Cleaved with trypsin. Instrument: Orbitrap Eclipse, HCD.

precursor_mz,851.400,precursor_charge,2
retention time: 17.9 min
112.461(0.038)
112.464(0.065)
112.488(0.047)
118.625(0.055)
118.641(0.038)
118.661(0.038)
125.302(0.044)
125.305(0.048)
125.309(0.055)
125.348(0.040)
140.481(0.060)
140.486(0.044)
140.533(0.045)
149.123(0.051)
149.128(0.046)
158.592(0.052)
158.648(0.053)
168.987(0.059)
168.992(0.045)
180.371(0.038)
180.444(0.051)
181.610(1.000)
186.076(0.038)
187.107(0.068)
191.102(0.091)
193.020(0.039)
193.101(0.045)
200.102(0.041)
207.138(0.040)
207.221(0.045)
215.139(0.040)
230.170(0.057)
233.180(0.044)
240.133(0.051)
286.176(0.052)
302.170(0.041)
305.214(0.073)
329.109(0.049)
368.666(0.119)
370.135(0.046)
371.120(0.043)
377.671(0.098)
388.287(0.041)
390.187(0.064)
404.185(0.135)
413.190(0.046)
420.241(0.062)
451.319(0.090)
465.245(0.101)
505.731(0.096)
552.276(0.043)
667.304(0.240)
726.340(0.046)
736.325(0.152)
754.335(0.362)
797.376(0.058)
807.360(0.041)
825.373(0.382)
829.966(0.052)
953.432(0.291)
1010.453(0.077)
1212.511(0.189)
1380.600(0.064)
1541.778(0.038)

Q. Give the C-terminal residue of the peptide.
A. Alanine (A)

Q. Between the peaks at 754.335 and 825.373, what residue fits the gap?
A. Delta = 71.038; match: alanine (A) (residue mass 71.037).

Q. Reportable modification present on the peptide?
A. Yes. On the peptide: a TMTpro tag on the N-terminus and carbamidomethylation on C1.

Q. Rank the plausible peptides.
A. (+304.21)-C(+57.02)SDSAQGSDVSLTA [high, 99%]

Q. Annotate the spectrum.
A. 191.102 (y2) | 286.176 (y3-H2O) | 302.170 (internal SLT) | 305.214 (whole tag) | 465.245 (b1) | 552.276 (b2) | 667.304 (b3) | 726.340 (a4) | 736.325 (b4-H2O) | 754.335 (b4) | 797.376 (a5) | 807.360 (b5-H2O) | 825.373 (b5) | 953.432 (b6) | 1010.453 (b7) | 1212.511 (b9) | 1380.600 (b11-H2O)

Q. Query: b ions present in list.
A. b1, b2, b3, b4, b5, b6, b7 and b9.